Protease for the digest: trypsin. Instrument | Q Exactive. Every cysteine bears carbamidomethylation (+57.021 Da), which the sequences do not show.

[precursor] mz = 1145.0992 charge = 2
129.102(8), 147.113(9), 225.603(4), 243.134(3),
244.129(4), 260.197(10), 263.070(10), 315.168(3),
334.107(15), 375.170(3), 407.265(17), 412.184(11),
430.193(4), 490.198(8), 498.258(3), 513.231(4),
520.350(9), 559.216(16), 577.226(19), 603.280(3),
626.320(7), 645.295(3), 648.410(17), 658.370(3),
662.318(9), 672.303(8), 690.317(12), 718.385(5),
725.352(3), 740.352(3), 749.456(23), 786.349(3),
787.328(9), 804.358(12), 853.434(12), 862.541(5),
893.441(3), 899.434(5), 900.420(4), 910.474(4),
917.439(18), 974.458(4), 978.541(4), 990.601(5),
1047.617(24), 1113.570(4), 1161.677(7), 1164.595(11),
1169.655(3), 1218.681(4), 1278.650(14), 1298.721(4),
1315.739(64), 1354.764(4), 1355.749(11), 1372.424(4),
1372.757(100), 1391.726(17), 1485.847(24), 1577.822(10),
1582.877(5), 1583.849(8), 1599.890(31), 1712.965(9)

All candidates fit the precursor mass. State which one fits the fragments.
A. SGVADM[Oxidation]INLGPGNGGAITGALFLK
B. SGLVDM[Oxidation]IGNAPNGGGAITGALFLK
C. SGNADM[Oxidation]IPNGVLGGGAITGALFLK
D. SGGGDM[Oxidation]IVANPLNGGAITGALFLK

A, SGVADM[Oxidation]INLGPGNGGAITGALFLK. Tally of matched b and y ions: 25 for A, 13 for B, 9 for C and 12 for D.

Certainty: 0.99
Interpreted peaks:
  147.11 y(1)
  260.20 y(2)
  407.27 y(3)
  520.35 y(4)
  648.41 y(6)
  749.46 y(7)
  862.54 y(8)
  990.60 y(10)
  1047.62 y(11)
  1161.68 y(12)
  1218.68 y(13)
  1315.74 y(14)
  658.37 y(14)(2+)
  1372.76 y(15)
  1485.85 y(16)
  1599.89 y(17)
  1712.97 y(18)
  244.13 b(3)
  315.17 b(4)
  430.19 b(5)
  577.23 b(6)
  690.32 b(7)
  804.36 b(8)
  917.44 b(9)
  974.46 b(10)
  129.10 y(1)-H2O
  1298.72 y(14)-NH3
  1354.76 y(15)-H2O
  1355.75 y(15)-NH3
  1582.88 y(17)-NH3
  412.18 b(5)-H2O
  513.23 b(6)-CH4SO
  559.22 b(6)-H2O
  672.30 b(7)-H2O
  786.35 b(8)-H2O
  787.33 b(8)-NH3
  899.43 b(9)-H2O
  900.42 b(9)-NH3
  662.32 a(7)
  263.07 internal-DM[Oxidation]
  334.11 internal-ADM[Oxidation]
  375.17 internal-M[Oxidation]IN
  490.20 internal-DM[Oxidation]IN